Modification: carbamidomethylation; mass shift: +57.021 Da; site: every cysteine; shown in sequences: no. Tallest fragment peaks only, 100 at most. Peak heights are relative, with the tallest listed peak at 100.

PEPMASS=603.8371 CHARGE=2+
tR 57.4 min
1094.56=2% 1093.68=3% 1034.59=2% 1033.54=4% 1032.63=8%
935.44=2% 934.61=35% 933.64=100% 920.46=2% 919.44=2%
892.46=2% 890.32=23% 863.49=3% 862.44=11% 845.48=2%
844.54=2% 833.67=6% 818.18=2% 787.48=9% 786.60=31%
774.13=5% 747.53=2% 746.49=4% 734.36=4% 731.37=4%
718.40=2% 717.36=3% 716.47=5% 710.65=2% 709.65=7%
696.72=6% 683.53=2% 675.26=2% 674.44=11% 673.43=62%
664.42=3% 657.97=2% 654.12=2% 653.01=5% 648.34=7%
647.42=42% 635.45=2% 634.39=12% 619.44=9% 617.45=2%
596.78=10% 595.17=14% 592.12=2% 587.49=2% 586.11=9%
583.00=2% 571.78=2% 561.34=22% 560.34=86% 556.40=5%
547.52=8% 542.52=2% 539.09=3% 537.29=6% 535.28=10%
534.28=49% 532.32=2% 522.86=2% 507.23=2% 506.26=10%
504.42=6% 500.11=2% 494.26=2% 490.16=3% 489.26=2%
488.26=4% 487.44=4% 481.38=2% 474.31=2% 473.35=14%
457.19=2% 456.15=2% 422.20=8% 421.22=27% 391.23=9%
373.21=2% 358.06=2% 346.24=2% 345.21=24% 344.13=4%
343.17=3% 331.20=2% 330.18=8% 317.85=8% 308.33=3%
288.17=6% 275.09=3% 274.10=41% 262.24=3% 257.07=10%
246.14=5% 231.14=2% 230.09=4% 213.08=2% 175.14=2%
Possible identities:
* ICFLISQGLR (confident, 99%)
Modified residues: only the fixed ones
Theoretical neutral mass: 1205.6591 Da
Error: +0.5 ppm
Backbone bonds with an ion: 9 of 9
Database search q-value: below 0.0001
Source protein: asparaginase (H641_05635, U1FAM5)
Species: Cutibacterium granulosum
Observed mass: 1205.660 Da
Residues the ladder does not order: none
Fragment assignments: 175.14 (y1); 246.14 (a2); 274.10 (b2); 288.17 (y2); 345.21 (y3); 421.22 (b3); 422.20 (b3 isotope); 473.35 (y4); 474.31 (y4 isotope); 506.26 (a4); 534.28 (b4); 535.28 (b4 isotope); 547.52 (y9²⁺); 560.34 (y5); 561.34 (y5 isotope); 595.17 (p-H2O²⁺); 619.44 (a5); 647.42 (b5); 648.34 (b5 isotope); 673.43 (y6); 674.44 (y6 isotope); 716.47 (b6-H2O); 717.36 (b6-H2O isotope); 734.36 (b6); 786.60 (y7); 787.48 (y7 isotope); 845.48 (b7-NH3); 862.44 (b7); 863.49 (b7 isotope); 919.44 (b8); 933.64 (y8); 934.61 (y8 isotope); 1032.63 (b9); 1033.54 (b9 isotope); 1093.68 (y9); 1094.56 (y9 isotope)

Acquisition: The specimen is from Cutibacterium granulosum DSM 20700. Digestion of the proteins employed trypsin. The instrument in this experiment was Orbitrap Fusion Lumos; ions were fragmented by CID. MS2 resolution: low (0.5 m/z tolerance).